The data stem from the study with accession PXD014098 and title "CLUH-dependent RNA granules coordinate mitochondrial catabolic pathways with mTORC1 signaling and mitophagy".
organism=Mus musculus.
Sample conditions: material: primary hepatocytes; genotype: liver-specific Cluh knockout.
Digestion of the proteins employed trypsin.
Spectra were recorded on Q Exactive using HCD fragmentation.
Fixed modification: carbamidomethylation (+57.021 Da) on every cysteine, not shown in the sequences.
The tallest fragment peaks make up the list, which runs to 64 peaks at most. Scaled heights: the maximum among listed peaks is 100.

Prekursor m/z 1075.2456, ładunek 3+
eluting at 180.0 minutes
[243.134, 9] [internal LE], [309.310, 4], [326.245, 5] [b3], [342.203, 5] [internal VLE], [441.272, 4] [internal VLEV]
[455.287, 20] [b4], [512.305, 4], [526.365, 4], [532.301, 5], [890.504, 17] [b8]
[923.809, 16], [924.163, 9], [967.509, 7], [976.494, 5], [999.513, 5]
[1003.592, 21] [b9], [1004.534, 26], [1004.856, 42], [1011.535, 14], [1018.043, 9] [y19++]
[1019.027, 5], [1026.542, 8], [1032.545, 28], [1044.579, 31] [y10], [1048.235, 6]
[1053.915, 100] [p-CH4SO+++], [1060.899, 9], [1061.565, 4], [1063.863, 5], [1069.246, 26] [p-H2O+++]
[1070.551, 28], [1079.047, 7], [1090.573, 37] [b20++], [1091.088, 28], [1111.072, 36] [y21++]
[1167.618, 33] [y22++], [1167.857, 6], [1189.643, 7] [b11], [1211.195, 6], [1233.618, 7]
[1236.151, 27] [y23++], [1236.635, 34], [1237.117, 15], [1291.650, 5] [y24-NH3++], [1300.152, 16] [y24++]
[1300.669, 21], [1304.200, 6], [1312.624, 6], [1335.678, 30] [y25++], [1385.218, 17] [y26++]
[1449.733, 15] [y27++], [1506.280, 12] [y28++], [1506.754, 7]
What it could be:
* LVLEVAQHLGESTVRTIAM[Oxidation]DGTEGLVRGQK (confidence 0.90)
Modifications: oxidation on M19
Calculated mass: 3222.7031 Da
Matched intensity: 56%
Bonds covered: 10 of 29
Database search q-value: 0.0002
Species: Mus musculus
Measured neutral mass: 3222.715 Da
Order taken from the database: L1-V2, G10-E11, S12-D20, G21-K30